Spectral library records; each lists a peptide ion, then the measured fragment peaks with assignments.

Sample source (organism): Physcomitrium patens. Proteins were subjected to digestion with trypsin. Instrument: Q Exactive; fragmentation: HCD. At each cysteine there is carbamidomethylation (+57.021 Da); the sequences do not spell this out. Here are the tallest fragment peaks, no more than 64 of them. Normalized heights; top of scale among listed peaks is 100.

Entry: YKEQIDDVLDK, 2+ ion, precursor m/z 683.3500
103.2615 [11];
104.6100 [12];
129.1022 [100] <y1-H2O>;
136.0757 [19] <immonium Y>;
157.3126 [11];
162.7603 [12];
262.1407 [15] <y2>;
273.9099 [12];
292.1652 [16] <b2>;
375.2208 [19] <y3>;
402.0405 [11];
493.5515 [12];
589.3159 [13] <y5>;
601.8151 [25] <y10++>;
633.8161 [14];
798.9608 [13];
1056.5360 [15];
1074.5265 [32] <y9>;
1318.4335 [14]
Conf.: very high, 99%

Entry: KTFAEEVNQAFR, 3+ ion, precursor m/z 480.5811
102.0553 [41] <immonium E>;
120.0809 [53] <immonium F>;
121.0778 [27];
129.1015 [20];
136.0759 [25];
143.0821 [15];
143.0956 [17];
161.0851 [35];
171.3872 [14];
175.1185 [37] <y1>;
203.1169 [100];
205.1329 [19];
217.1326 [27];
224.6053 [15];
228.5025 [14];
231.1116 [41];
237.1034 [19];
259.0985 [20];
263.1873 [19];
279.1246 [18];
300.6462 [20];
322.1862 [23] <y2>;
376.9845 [17];
393.2240 [33] <y3>;
455.2134 [16];
521.2821 [28] <y4>;
635.3244 [52] <y5>;
706.3394 [33] <b6>;
729.3932 [33];
742.3396 [16];
743.3544 [21];
1176.5737 [17]
Conf.: very high, 99%

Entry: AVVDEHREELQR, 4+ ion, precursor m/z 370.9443
102.0551 [4] <immonium E>;
110.0716 [6] <immonium H>;
120.0808 [7];
121.0775 [3];
129.0547 [4];
129.1021 [5];
131.0831 [5];
131.0962 [8];
136.0756 [7];
137.0725 [4];
143.1178 [37] <a2>;
147.1127 [4];
149.1067 [7];
156.0768 [4];
157.1330 [4];
159.1272 [8];
169.0970 [3];
171.1124 [6] <b2>;
171.1490 [9];
175.1204 [23] <y1>;
179.1062 [5];
185.1640 [6];
187.1075 [5];
189.1382 [9];
201.1231 [6];
203.1167 [10];
206.1283 [4];
207.1254 [15];
217.1328 [8];
258.1444 [4];
268.9782 [7];
285.0093 [69];
286.0088 [7];
286.1499 [3] <y2-NH3>;
292.1913 [4];
293.1869 [15];
299.0612 [4];
303.0197 [6];
355.0693 [100];
360.1823 [7];
373.0801 [7];
404.5319 [3] <y9+++>;
415.7264 [6] <y6++>;
416.2623 [3] <y3>;
423.2500 [6];
437.5518 [5] <y10+++>;
484.2567 [17] <y7++>;
496.2727 [4];
516.2900 [3];
524.2400 [3] <b9-H2O++>;
525.2354 [6];
538.2765 [4];
539.2730 [11];
548.7763 [15] <y8++>;
554.2662 [3];
555.2578 [3];
580.3135 [3];
597.7805 [5] <y9-NH3++>;
606.1992 [3];
606.2917 [45] <y9++>;
626.3029 [16];
627.2995 [42];
643.3165 [6];
655.8246 [12] <y10++>
Conf.: very high, 99%

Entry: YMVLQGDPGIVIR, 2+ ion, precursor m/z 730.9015
101.0713 [5] <immonium Q>;
120.0815 [5];
121.0780 [8];
136.0755 [18] <immonium Y>;
175.1201 [7] <y1>;
185.1646 [7];
187.1082 [4];
201.1237 [6];
203.1190 [4];
209.1063 [8];
215.1031 [9];
219.1120 [16];
231.1163 [5] <MV internal>;
232.0929 [5];
233.0912 [45];
235.1581 [5];
236.1046 [6];
237.1016 [49];
242.1507 [6] <LQ internal>;
245.1741 [4];
248.1604 [6];
267.1163 [46] <a2>;
295.1109 [71] <b2>;
305.1609 [5];
350.1854 [6];
351.1831 [45];
381.1534 [10];
394.1796 [24] <b3>;
425.8669 [4];
463.2684 [4];
477.7672 [4] <y9++>;
489.9926 [4];
561.3293 [6];
622.7382 [4];
654.4308 [100] <y6>;
654.5363 [3];
684.2954 [5];
738.8774 [4];
826.4827 [23] <y8>;
937.5128 [7] <y9-NH3>;
954.5406 [22] <y9>;
955.5270 [11];
1047.5055 [7];
1067.6245 [22] <y10>;
1134.5438 [10];
1166.6731 [10] <y11>;
1167.6990 [5]
Conf.: very high, 99%